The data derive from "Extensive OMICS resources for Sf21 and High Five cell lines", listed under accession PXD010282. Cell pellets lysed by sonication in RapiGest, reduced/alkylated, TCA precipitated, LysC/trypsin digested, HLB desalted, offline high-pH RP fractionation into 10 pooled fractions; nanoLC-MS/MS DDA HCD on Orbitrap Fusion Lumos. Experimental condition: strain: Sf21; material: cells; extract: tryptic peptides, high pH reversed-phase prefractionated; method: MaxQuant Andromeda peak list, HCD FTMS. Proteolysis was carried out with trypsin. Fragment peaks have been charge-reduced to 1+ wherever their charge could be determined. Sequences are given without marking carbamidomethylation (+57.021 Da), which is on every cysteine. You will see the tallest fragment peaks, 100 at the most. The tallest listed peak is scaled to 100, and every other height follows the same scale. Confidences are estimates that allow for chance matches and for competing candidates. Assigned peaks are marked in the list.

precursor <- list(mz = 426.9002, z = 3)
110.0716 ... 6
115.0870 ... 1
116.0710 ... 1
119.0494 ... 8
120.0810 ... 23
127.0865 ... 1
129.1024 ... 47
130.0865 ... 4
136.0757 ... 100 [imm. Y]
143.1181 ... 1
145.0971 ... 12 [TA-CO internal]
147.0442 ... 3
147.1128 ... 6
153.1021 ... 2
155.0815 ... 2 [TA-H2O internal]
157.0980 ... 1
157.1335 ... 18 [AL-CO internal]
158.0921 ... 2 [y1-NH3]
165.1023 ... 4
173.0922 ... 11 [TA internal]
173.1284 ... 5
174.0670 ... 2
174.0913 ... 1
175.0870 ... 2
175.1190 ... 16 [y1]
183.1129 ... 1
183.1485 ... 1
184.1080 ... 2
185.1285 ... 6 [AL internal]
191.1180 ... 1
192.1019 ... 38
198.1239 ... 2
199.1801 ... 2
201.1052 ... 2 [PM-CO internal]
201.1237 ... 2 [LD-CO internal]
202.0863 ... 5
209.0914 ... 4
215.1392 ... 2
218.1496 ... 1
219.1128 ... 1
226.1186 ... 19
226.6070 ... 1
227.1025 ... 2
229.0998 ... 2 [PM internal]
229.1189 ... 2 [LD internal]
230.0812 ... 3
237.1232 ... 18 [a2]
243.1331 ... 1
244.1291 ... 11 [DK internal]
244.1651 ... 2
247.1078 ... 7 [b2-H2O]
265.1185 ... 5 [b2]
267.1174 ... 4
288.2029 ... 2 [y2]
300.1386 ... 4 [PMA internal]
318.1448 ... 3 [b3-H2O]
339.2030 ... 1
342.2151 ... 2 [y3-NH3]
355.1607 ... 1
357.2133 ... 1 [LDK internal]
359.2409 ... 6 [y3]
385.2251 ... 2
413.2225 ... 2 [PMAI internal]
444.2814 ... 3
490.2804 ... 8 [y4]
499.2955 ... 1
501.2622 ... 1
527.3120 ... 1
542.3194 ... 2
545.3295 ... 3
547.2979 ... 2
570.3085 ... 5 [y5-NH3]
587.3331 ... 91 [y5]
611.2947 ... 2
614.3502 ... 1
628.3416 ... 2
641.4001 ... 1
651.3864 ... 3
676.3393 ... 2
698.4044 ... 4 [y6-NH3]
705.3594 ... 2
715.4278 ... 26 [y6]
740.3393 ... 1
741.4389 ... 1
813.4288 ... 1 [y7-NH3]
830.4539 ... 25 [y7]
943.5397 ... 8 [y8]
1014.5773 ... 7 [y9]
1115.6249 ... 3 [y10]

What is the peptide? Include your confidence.
YTALDKPMAIR [high]

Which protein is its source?
Spectrin alpha chain isoform X1 (LOC118262349, A0A9R0DVP7, Spodoptera frugiperda), residues 770 to 780.

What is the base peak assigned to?
m/z 136.0757 represents imm. Y, namely the immonium ion of tyrosine.